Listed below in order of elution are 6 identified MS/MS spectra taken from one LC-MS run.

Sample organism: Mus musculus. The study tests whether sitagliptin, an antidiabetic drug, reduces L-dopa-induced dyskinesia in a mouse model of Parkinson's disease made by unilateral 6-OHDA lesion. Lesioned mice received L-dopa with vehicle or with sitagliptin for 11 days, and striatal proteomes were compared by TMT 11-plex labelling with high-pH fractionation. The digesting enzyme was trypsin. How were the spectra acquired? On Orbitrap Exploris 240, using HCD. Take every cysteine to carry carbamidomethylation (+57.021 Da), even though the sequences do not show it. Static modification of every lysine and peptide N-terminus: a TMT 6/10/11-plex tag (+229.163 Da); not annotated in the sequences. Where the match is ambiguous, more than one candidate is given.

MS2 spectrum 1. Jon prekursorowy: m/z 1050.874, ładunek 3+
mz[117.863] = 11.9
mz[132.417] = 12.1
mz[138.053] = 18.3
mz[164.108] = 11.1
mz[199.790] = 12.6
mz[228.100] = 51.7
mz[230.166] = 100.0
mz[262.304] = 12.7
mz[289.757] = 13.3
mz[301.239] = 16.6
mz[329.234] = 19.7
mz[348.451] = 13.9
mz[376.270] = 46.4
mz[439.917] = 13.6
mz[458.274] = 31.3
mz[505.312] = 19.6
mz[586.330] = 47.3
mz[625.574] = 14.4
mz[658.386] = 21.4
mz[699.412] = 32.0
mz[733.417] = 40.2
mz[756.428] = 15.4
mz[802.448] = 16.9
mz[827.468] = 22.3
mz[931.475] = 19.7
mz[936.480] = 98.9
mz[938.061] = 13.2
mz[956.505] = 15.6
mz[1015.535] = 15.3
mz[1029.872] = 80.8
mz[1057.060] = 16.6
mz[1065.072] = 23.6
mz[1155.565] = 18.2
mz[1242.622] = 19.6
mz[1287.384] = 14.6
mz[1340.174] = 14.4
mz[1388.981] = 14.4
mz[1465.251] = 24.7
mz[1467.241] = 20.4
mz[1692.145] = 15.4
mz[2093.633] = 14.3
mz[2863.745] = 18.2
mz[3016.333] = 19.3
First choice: VEQLGAEGNVEESQKVM(ox)DEVEK (very likely)
Explained intensity: 39%
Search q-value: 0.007
Measured neutral mass: 3149.600 Da
Assignments:
mz[117.863] = 11.9 "?"
mz[132.417] = 12.1 "?"
mz[138.053] = 18.3 "?"
mz[164.108] = 11.1 "?"
mz[199.790] = 12.6 "?"
mz[228.100] = 51.7 "?"
mz[230.166] = 100.0 "tag ion"
mz[262.304] = 12.7 "?"
mz[289.757] = 13.3 "?"
mz[301.239] = 16.6 "a1"
mz[329.234] = 19.7 "b1"
mz[348.451] = 13.9 "?"
mz[376.270] = 46.4 "y1"
mz[439.917] = 13.6 "?"
mz[458.274] = 31.3 "b2"
mz[505.312] = 19.6 "y2"
mz[586.330] = 47.3 "b3"
mz[625.574] = 14.4 "?"
mz[658.386] = 21.4 "?"
mz[699.412] = 32.0 "b4"
mz[733.417] = 40.2 "y4"
mz[756.428] = 15.4 "b5"
mz[802.448] = 16.9 "?"
mz[827.468] = 22.3 "b6"
mz[931.475] = 19.7 "y6-CH4SO"
mz[936.480] = 98.9 "?"
mz[938.061] = 13.2 "?"
mz[956.505] = 15.6 "b7"
mz[1015.535] = 15.3 "?"
mz[1029.872] = 80.8 "?"
mz[1057.060] = 16.6 "?"
mz[1065.072] = 23.6 "?"
mz[1155.565] = 18.2 "?"
mz[1242.622] = 19.6 "?"
mz[1287.384] = 14.6 "?"
mz[1340.174] = 14.4 "?"
mz[1388.981] = 14.4 "?"
mz[1465.251] = 24.7 "?"
mz[1467.241] = 20.4 "?"
mz[1692.145] = 15.4 "?"
mz[2093.633] = 14.3 "?"
mz[2863.745] = 18.2 "?"
mz[3016.333] = 19.3 "?"

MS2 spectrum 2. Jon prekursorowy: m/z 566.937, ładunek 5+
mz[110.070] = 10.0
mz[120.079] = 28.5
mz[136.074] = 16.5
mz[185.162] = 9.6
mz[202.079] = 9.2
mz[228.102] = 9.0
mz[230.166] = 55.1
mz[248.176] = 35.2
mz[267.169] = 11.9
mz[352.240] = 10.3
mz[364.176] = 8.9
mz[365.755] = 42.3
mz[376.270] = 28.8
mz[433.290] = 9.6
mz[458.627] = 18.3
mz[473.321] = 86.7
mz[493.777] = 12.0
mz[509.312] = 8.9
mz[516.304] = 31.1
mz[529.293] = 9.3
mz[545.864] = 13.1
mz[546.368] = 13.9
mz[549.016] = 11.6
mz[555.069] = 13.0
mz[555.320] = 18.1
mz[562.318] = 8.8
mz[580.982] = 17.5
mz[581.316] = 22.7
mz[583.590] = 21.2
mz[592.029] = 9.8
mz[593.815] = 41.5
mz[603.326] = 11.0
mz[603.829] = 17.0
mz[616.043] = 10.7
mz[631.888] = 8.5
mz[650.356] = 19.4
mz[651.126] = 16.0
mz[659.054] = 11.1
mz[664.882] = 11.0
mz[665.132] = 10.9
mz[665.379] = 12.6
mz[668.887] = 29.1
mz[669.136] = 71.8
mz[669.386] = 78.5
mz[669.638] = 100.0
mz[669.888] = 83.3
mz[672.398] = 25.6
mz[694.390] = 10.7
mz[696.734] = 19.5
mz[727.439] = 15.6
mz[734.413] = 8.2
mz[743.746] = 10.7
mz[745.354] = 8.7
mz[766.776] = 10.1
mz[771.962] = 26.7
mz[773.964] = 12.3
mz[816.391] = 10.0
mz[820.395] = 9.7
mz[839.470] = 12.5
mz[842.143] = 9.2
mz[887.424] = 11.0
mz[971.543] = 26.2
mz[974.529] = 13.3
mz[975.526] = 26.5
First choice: FRPLNEAEILRGDKFIPK (near certain)
Explained intensity: 32%
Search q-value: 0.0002
Measured neutral mass: 2829.649 Da
Assignments:
mz[110.070] = 10.0 "?"
mz[120.079] = 28.5 "imm. F"
mz[136.074] = 16.5 "?"
mz[185.162] = 9.6 "?"
mz[202.079] = 9.2 "?"
mz[228.102] = 9.0 "?"
mz[230.166] = 55.1 "tag ion"
mz[248.176] = 35.2 "?"
mz[267.169] = 11.9 "b2++"
mz[352.240] = 10.3 "?"
mz[364.176] = 8.9 "?"
mz[365.755] = 42.3 "?"
mz[376.270] = 28.8 "y1"
mz[433.290] = 9.6 "?"
mz[458.627] = 18.3 "?"
mz[473.321] = 86.7 "y2"
mz[493.777] = 12.0 "b6++"
mz[509.312] = 8.9 "?"
mz[516.304] = 31.1 "b2-NH3"
mz[529.293] = 9.3 "b7++"
mz[545.864] = 13.1 "y5++"
mz[546.368] = 13.9 "y5++ isotope"
mz[549.016] = 11.6 "y10+++"
mz[555.069] = 13.0 "?"
mz[555.320] = 18.1 "?"
mz[562.318] = 8.8 "?"
mz[580.982] = 17.5 "b13+++"
mz[581.316] = 22.7 "b13+++ isotope"
mz[583.590] = 21.2 "?"
mz[592.029] = 9.8 "y11+++"
mz[593.815] = 41.5 "b8++"
mz[603.326] = 11.0 "?"
mz[603.829] = 17.0 "?"
mz[616.043] = 10.7 "?"
mz[631.888] = 8.5 "y7++"
mz[650.356] = 19.4 "b9++"
mz[651.126] = 16.0 "?"
mz[659.054] = 11.1 "?"
mz[664.882] = 11.0 "?"
mz[665.132] = 10.9 "?"
mz[665.379] = 12.6 "?"
mz[668.887] = 29.1 "?"
mz[669.136] = 71.8 "?"
mz[669.386] = 78.5 "?"
mz[669.638] = 100.0 "?"
mz[669.888] = 83.3 "?"
mz[672.398] = 25.6 "?"
mz[694.390] = 10.7 "?"
mz[696.734] = 19.5 "y14+++"
mz[727.439] = 15.6 "?"
mz[734.413] = 8.2 "?"
mz[743.746] = 10.7 "?"
mz[745.354] = 8.7 "?"
mz[766.776] = 10.1 "y16+++"
mz[771.962] = 26.7 "?"
mz[773.964] = 12.3 "?"
mz[816.391] = 10.0 "?"
mz[820.395] = 9.7 "?"
mz[839.470] = 12.5 "?"
mz[842.143] = 9.2 "?"
mz[887.424] = 11.0 "?"
mz[971.543] = 26.2 "?"
mz[974.529] = 13.3 "?"
mz[975.526] = 26.5 "?"

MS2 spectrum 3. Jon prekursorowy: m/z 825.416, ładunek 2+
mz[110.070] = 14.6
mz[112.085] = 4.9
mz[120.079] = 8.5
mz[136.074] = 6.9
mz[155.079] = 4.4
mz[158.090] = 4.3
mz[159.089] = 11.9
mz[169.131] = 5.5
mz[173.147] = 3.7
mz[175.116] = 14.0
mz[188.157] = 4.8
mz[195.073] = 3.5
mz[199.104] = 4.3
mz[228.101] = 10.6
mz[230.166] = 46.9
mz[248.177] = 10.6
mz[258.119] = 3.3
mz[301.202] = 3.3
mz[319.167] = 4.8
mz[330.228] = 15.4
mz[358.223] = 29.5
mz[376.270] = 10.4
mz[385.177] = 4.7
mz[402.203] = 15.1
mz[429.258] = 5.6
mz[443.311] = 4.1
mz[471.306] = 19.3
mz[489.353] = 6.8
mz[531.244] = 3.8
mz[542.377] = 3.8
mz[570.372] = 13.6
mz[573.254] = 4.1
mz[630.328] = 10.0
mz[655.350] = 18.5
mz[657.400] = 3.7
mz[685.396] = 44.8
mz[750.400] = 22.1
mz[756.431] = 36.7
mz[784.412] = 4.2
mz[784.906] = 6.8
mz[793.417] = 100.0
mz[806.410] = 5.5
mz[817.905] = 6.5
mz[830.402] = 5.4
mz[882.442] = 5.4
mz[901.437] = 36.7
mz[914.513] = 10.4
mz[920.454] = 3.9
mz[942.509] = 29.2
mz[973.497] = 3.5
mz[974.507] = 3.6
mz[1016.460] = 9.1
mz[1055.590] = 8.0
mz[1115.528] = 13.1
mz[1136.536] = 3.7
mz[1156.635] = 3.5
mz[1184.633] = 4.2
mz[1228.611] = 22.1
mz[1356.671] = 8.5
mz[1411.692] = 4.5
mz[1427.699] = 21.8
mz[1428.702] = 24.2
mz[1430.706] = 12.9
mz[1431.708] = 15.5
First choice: QLVDAWIEM(ox)GSR (near certain)
Explained intensity: 64%
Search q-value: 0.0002
Measured neutral mass: 1648.817 Da
Assignments:
mz[110.070] = 14.6 "?"
mz[112.085] = 4.9 "imm. R-NH3"
mz[120.079] = 8.5 "?"
mz[136.074] = 6.9 "?"
mz[155.079] = 4.4 "?"
mz[158.090] = 4.3 "y1-NH3"
mz[159.089] = 11.9 "imm. W"
mz[169.131] = 5.5 "?"
mz[173.147] = 3.7 "?"
mz[175.116] = 14.0 "y1"
mz[188.157] = 4.8 "?"
mz[195.073] = 3.5 "?"
mz[199.104] = 4.3 "?"
mz[228.101] = 10.6 "?"
mz[230.166] = 46.9 "tag ion"
mz[248.177] = 10.6 "?"
mz[258.119] = 3.3 "?"
mz[301.202] = 3.3 "?"
mz[319.167] = 4.8 "y3"
mz[330.228] = 15.4 "a1"
mz[358.223] = 29.5 "b1"
mz[376.270] = 10.4 "?"
mz[385.177] = 4.7 "?"
mz[402.203] = 15.1 "y4-CH4SO"
mz[429.258] = 5.6 "?"
mz[443.311] = 4.1 "a2"
mz[471.306] = 19.3 "b2"
mz[489.353] = 6.8 "?"
mz[531.244] = 3.8 "y5-CH4SO"
mz[542.377] = 3.8 "a3"
mz[570.372] = 13.6 "b3"
mz[573.254] = 4.1 "?"
mz[630.328] = 10.0 "?"
mz[655.350] = 18.5 "?"
mz[657.400] = 3.7 "a4"
mz[685.396] = 44.8 "b4"
mz[750.400] = 22.1 "?"
mz[756.431] = 36.7 "b5"
mz[784.412] = 4.2 "?"
mz[784.906] = 6.8 "?"
mz[793.417] = 100.0 "prec-CH4SO++"
mz[806.410] = 5.5 "?"
mz[817.905] = 6.5 "?"
mz[830.402] = 5.4 "y7-CH4SO"
mz[882.442] = 5.4 "?"
mz[901.437] = 36.7 "y8-CH4SO"
mz[914.513] = 10.4 "a6"
mz[920.454] = 3.9 "?"
mz[942.509] = 29.2 "b6"
mz[973.497] = 3.5 "?"
mz[974.507] = 3.6 "?"
mz[1016.460] = 9.1 "y9-CH4SO"
mz[1055.590] = 8.0 "b7"
mz[1115.528] = 13.1 "y10-CH4SO"
mz[1136.536] = 3.7 "?"
mz[1156.635] = 3.5 "a8"
mz[1184.633] = 4.2 "b8"
mz[1228.611] = 22.1 "y11-CH4SO"
mz[1356.671] = 8.5 "?"
mz[1411.692] = 4.5 "?"
mz[1427.699] = 21.8 "?"
mz[1428.702] = 24.2 "?"
mz[1430.706] = 12.9 "?"
mz[1431.708] = 15.5 "?"

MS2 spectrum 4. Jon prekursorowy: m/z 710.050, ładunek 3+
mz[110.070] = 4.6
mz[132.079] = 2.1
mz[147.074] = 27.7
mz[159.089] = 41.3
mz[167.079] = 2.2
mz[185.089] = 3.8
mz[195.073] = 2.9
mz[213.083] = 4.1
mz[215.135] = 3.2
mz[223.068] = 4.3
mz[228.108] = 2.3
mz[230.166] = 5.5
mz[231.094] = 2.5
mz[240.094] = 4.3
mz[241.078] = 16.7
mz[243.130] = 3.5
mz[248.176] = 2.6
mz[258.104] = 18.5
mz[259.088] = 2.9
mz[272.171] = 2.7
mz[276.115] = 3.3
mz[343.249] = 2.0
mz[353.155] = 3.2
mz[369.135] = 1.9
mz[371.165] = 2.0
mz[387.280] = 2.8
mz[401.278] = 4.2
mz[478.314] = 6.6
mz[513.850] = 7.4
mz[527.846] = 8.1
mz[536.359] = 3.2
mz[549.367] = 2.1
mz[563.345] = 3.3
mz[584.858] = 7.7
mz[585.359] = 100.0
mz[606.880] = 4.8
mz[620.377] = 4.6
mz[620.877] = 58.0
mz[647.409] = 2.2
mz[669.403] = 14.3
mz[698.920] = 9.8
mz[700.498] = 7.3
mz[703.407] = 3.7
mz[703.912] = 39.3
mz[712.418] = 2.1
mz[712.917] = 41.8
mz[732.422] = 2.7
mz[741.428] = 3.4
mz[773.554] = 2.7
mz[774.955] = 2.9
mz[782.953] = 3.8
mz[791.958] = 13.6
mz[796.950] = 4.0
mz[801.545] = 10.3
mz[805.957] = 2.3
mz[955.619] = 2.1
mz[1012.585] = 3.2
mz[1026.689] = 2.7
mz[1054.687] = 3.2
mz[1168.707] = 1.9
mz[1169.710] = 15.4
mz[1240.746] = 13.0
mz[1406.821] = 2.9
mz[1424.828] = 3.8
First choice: LKTPGVDAPSWLEEQ (near certain)
Explained intensity: 77%
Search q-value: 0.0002
Measured neutral mass: 2127.128 Da
Assignments:
mz[110.070] = 4.6 "?"
mz[132.079] = 2.1 "?"
mz[147.074] = 27.7 "y1"
mz[159.089] = 41.3 "imm. W"
mz[167.079] = 2.2 "int. PS-H2O"
mz[185.089] = 3.8 "int. PS"
mz[195.073] = 2.9 "?"
mz[213.083] = 4.1 "?"
mz[215.135] = 3.2 "int. LE-CO"
mz[223.068] = 4.3 "?"
mz[228.108] = 2.3 "?"
mz[230.166] = 5.5 "tag ion"
mz[231.094] = 2.5 "?"
mz[240.094] = 4.3 "?"
mz[241.078] = 16.7 "?"
mz[243.130] = 3.5 "int. LE"
mz[248.176] = 2.6 "?"
mz[258.104] = 18.5 "y2-H2O"
mz[259.088] = 2.9 "y2-NH3"
mz[272.171] = 2.7 "?"
mz[276.115] = 3.3 "y2"
mz[343.249] = 2.0 "b1"
mz[353.155] = 3.2 "int. PSW-H2O"
mz[369.135] = 1.9 "?"
mz[371.165] = 2.0 "int. PSW"
mz[387.280] = 2.8 "?"
mz[401.278] = 4.2 "b3++"
mz[478.314] = 6.6 "b5++"
mz[513.850] = 7.4 "?"
mz[527.846] = 8.1 "b6++"
mz[536.359] = 3.2 "?"
mz[549.367] = 2.1 "?"
mz[563.345] = 3.3 "?"
mz[584.858] = 7.7 "?"
mz[585.359] = 100.0 "b7++"
mz[606.880] = 4.8 "?"
mz[620.377] = 4.6 "?"
mz[620.877] = 58.0 "b8++"
mz[647.409] = 2.2 "?"
mz[669.403] = 14.3 "b9++"
mz[698.920] = 9.8 "?"
mz[700.498] = 7.3 "b2"
mz[703.407] = 3.7 "?"
mz[703.912] = 39.3 "b10-H2O++"
mz[712.418] = 2.1 "?"
mz[712.917] = 41.8 "b10++"
mz[732.422] = 2.7 "?"
mz[741.428] = 3.4 "?"
mz[773.554] = 2.7 "a3"
mz[774.955] = 2.9 "?"
mz[782.953] = 3.8 "?"
mz[791.958] = 13.6 "?"
mz[796.950] = 4.0 "b11-H2O++"
mz[801.545] = 10.3 "b3"
mz[805.957] = 2.3 "b11++"
mz[955.619] = 2.1 "b5"
mz[1012.585] = 3.2 "?"
mz[1026.689] = 2.7 "a6"
mz[1054.687] = 3.2 "b6"
mz[1168.707] = 1.9 "?"
mz[1169.710] = 15.4 "b7"
mz[1240.746] = 13.0 "b8"
mz[1406.821] = 2.9 "b10-H2O"
mz[1424.828] = 3.8 "b10"

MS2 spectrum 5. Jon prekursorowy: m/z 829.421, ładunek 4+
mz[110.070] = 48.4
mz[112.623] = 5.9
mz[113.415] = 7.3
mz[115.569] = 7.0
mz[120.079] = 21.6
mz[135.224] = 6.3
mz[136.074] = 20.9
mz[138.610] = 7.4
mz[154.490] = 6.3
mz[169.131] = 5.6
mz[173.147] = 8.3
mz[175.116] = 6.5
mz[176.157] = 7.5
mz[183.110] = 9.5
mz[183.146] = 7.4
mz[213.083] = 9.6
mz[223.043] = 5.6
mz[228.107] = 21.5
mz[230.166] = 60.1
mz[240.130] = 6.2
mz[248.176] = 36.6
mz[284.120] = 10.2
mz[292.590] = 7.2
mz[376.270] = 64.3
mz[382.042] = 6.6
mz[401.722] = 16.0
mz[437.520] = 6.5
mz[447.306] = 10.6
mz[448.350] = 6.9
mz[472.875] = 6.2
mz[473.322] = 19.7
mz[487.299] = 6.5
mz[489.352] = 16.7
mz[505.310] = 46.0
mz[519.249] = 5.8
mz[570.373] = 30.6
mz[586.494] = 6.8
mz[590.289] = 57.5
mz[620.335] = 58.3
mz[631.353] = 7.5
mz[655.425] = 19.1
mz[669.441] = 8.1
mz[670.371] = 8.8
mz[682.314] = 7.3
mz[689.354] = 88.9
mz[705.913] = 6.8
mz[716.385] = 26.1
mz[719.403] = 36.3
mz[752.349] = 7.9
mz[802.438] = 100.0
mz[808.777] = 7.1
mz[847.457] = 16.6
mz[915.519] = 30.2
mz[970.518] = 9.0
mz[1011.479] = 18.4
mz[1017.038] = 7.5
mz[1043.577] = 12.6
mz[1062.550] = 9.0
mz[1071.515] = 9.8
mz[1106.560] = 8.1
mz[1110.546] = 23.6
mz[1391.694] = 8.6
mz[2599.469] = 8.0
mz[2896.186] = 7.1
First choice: GTSDVLLQAETLAEEHSELSQQVDEK (very likely)
Explained intensity: 54%
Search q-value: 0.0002
Measured neutral mass: 3313.655 Da
Assignments:
mz[110.070] = 48.4 "imm. H"
mz[112.623] = 5.9 "?"
mz[113.415] = 7.3 "?"
mz[115.569] = 7.0 "?"
mz[120.079] = 21.6 "?"
mz[135.224] = 6.3 "?"
mz[136.074] = 20.9 "?"
mz[138.610] = 7.4 "?"
mz[154.490] = 6.3 "?"
mz[169.131] = 5.6 "?"
mz[173.147] = 8.3 "?"
mz[175.116] = 6.5 "?"
mz[176.157] = 7.5 "?"
mz[183.110] = 9.5 "?"
mz[183.146] = 7.4 "?"
mz[213.083] = 9.6 "?"
mz[223.043] = 5.6 "?"
mz[228.107] = 21.5 "?"
mz[230.166] = 60.1 "tag ion"
mz[240.130] = 6.2 "?"
mz[248.176] = 36.6 "?"
mz[284.120] = 10.2 "?"
mz[292.590] = 7.2 "?"
mz[376.270] = 64.3 "y1"
mz[382.042] = 6.6 "?"
mz[401.722] = 16.0 "?"
mz[437.520] = 6.5 "?"
mz[447.306] = 10.6 "?"
mz[448.350] = 6.9 "?"
mz[472.875] = 6.2 "?"
mz[473.322] = 19.7 "?"
mz[487.299] = 6.5 "y2-H2O"
mz[489.352] = 16.7 "?"
mz[505.310] = 46.0 "y2"
mz[519.249] = 5.8 "?"
mz[570.373] = 30.6 "?"
mz[586.494] = 6.8 "?"
mz[590.289] = 57.5 "b4"
mz[620.335] = 58.3 "y3"
mz[631.353] = 7.5 "?"
mz[655.425] = 19.1 "?"
mz[669.441] = 8.1 "?"
mz[670.371] = 8.8 "?"
mz[682.314] = 7.3 "?"
mz[689.354] = 88.9 "b5"
mz[705.913] = 6.8 "?"
mz[716.385] = 26.1 "?"
mz[719.403] = 36.3 "y4"
mz[752.349] = 7.9 "?"
mz[802.438] = 100.0 "b6"
mz[808.777] = 7.1 "?"
mz[847.457] = 16.6 "y5"
mz[915.519] = 30.2 "b7"
mz[970.518] = 9.0 "?"
mz[1011.479] = 18.4 "?"
mz[1017.038] = 7.5 "?"
mz[1043.577] = 12.6 "b8"
mz[1062.550] = 9.0 "y7"
mz[1071.515] = 9.8 "?"
mz[1106.560] = 8.1 "?"
mz[1110.546] = 23.6 "?"
mz[1391.694] = 8.6 "y10"
mz[2599.469] = 8.0 "?"
mz[2896.186] = 7.1 "?"

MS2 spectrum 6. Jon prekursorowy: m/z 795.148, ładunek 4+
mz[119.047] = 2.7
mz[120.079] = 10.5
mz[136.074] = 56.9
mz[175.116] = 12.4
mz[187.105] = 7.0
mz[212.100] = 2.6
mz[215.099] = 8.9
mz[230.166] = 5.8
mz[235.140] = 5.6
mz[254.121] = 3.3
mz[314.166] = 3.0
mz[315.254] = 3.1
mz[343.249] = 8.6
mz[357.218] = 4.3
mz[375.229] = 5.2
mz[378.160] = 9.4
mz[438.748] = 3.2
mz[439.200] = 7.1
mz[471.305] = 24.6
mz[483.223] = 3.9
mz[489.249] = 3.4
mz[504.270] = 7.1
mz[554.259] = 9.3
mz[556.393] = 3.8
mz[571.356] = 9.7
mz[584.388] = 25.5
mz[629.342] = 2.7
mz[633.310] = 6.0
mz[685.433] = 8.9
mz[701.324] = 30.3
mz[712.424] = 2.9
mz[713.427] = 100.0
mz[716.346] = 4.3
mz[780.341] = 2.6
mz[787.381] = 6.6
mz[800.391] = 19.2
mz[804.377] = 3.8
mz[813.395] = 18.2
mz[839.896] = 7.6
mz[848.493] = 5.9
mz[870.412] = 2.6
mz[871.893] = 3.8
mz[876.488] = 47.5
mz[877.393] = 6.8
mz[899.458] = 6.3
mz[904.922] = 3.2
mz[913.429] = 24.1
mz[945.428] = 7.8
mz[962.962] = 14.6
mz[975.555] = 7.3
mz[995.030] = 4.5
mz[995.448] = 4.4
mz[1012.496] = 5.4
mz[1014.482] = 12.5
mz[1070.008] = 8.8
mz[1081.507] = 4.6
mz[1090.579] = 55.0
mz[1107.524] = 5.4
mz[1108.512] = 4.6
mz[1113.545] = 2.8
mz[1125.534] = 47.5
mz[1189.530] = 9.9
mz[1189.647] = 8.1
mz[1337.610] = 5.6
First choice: LQLEYVDVVFANRPDPNTPM(ox)EETVR (near certain)
Explained intensity: 77%
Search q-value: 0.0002
Measured neutral mass: 3176.563 Da
Assignments:
mz[119.047] = 2.7 "?"
mz[120.079] = 10.5 "imm. F"
mz[136.074] = 56.9 "imm. Y"
mz[175.116] = 12.4 "y1"
mz[187.105] = 7.0 "int. VD-CO"
mz[212.100] = 2.6 "int. PN"
mz[215.099] = 8.9 "int. VD"
mz[230.166] = 5.8 "tag ion"
mz[235.140] = 5.6 "?"
mz[254.121] = 3.3 "?"
mz[314.166] = 3.0 "int. VDV"
mz[315.254] = 3.1 "a1"
mz[343.249] = 8.6 "b1"
mz[357.218] = 4.3 "y3-H2O"
mz[375.229] = 5.2 "y3"
mz[378.160] = 9.4 "int. YVD"
mz[438.748] = 3.2 "?"
mz[439.200] = 7.1 "y7++"
mz[471.305] = 24.6 "b2"
mz[483.223] = 3.9 "int. NRPD"
mz[489.249] = 3.4 "int. FANR"
mz[504.270] = 7.1 "y4"
mz[554.259] = 9.3 "?"
mz[556.393] = 3.8 "a3"
mz[571.356] = 9.7 "?"
mz[584.388] = 25.5 "b3"
mz[629.342] = 2.7 "?"
mz[633.310] = 6.0 "y5"
mz[685.433] = 8.9 "a4"
mz[701.324] = 30.3 "?"
mz[712.424] = 2.9 "?"
mz[713.427] = 100.0 "b4"
mz[716.346] = 4.3 "y6-CH4SO"
mz[780.341] = 2.6 "y6"
mz[787.381] = 6.6 "?"
mz[800.391] = 19.2 "?"
mz[804.377] = 3.8 "?"
mz[813.395] = 18.2 "y7-CH4SO"
mz[839.896] = 7.6 "y15-CH4SO++"
mz[848.493] = 5.9 "a5"
mz[870.412] = 2.6 "?"
mz[871.893] = 3.8 "y15++"
mz[876.488] = 47.5 "b5"
mz[877.393] = 6.8 "y7"
mz[899.458] = 6.3 "?"
mz[904.922] = 3.2 "?"
mz[913.429] = 24.1 "y16-CH4SO++"
mz[945.428] = 7.8 "y16++"
mz[962.962] = 14.6 "?"
mz[975.555] = 7.3 "b6"
mz[995.030] = 4.5 "?"
mz[995.448] = 4.4 "?"
mz[1012.496] = 5.4 "?"
mz[1014.482] = 12.5 "?"
mz[1070.008] = 8.8 "?"
mz[1081.507] = 4.6 "?"
mz[1090.579] = 55.0 "b7"
mz[1107.524] = 5.4 "?"
mz[1108.512] = 4.6 "?"
mz[1113.545] = 2.8 "?"
mz[1125.534] = 47.5 "y10-CH4SO"
mz[1189.530] = 9.9 "y10"
mz[1189.647] = 8.1 "b8"
mz[1337.610] = 5.6 "y12-CH4SO"